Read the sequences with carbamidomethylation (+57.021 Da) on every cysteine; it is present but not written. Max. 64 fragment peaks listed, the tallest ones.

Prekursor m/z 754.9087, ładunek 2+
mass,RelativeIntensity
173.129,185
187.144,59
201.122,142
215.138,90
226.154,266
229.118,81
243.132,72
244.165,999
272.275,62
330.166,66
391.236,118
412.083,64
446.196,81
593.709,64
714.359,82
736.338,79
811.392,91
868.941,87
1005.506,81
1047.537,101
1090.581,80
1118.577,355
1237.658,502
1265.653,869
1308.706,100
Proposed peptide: SLELDRYGLAFPK
How sure: fairly high
Modified residues: none; Calculated monoisotopic mass: 1507.8035 Da; Mass error: -0.4 ppm; Explained intensity: 83%; Protein match: Carbamoyl phosphate synthase large chain, N-terminal section (carB1, O67869); Position in protein: 400-412; Taxon: Aquifex aeolicus
Peak labels:
mz,ion
173.129,a2
201.122,b2
215.138,int. LE-CO
226.154,y2-H2O
229.118,int. LD
243.132,int. LE
244.165,y2
330.166,b3
391.236,y3
1047.537,b9
1118.577,b10
1237.658,a11
1265.653,b11
1308.706,y11

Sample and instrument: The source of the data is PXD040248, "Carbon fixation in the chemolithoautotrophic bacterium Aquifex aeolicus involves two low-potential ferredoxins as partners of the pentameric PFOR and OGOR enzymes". The sample derives from Aquifex aeolicus. The sample: strain: VF5; material: cells; medium: SME mineral medium with H2/CO2 and thiosulfate; time: late exponential phase; extract: soluble fraction. Digestion was done with trypsin. Mass spectrometer Q Exactive, fragmentation HCD.